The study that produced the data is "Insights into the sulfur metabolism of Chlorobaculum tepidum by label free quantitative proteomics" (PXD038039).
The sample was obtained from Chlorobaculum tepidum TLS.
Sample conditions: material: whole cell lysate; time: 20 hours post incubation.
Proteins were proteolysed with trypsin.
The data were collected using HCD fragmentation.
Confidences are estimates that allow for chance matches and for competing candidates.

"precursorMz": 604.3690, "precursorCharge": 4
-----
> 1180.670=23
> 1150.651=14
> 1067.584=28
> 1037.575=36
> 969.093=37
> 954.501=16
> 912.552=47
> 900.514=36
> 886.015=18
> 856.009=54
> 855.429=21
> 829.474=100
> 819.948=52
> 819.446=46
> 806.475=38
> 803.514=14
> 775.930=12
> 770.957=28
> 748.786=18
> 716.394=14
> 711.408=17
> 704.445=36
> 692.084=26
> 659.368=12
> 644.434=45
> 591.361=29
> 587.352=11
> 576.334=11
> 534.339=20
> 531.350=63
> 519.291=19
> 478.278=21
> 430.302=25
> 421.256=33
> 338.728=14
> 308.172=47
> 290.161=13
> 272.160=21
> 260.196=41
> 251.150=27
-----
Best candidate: AVGIHLIVATQRPSVDIITGIIK
Conf.: 0.99
Elemental formula: C110H192N30O30
Calculated mass: 2413.4421 Da
Precursor error: +2.0 ppm
Bonds covered: 12 of 22
Protein match: DNA translocase FtsK (ftsK, Q8KBK0)
Protein positions: 610-632
Order not shown by the fragments: A1-V2, G3-I4, T10-D16, G20-I21, I22-K23
Annotation:
-----
> 1180.670=23 none
> 1150.651=14 none
> 1067.584=28 none
> 1037.575=36 none
> 969.093=37 y18²⁺
> 954.501=16 none
> 912.552=47 y17²⁺
> 900.514=36 none
> 886.015=18 b17²⁺
> 856.009=54 y16²⁺
> 855.429=21 none
> 829.474=100 b16²⁺
> 819.948=52 none
> 819.446=46 none
> 806.475=38 y15²⁺
> 803.514=14 b8
> 775.930=12 none
> 770.957=28 y14²⁺
> 748.786=18 y21³⁺
> 716.394=14 none
> 711.408=17 none
> 704.445=36 b7
> 692.084=26 y19³⁺
> 659.368=12 none
> 644.434=45 y6
> 591.361=29 b6
> 587.352=11 none
> 576.334=11 none
> 534.339=20 none
> 531.350=63 y5
> 519.291=19 none
> 478.278=21 b5
> 430.302=25 y4
> 421.256=33 internal-GIHL
> 338.728=14 none
> 308.172=47 internal-GIH
> 290.161=13 none
> 272.160=21 internal-VAT
> 260.196=41 y2
> 251.150=27 internal-IH
-----
Likely also present: ATSESALLHALEVIAER/3 at m/z 603.99, with y5 587.352, y6 716.394, y8 900.514, y9 1037.575, y10 1150.651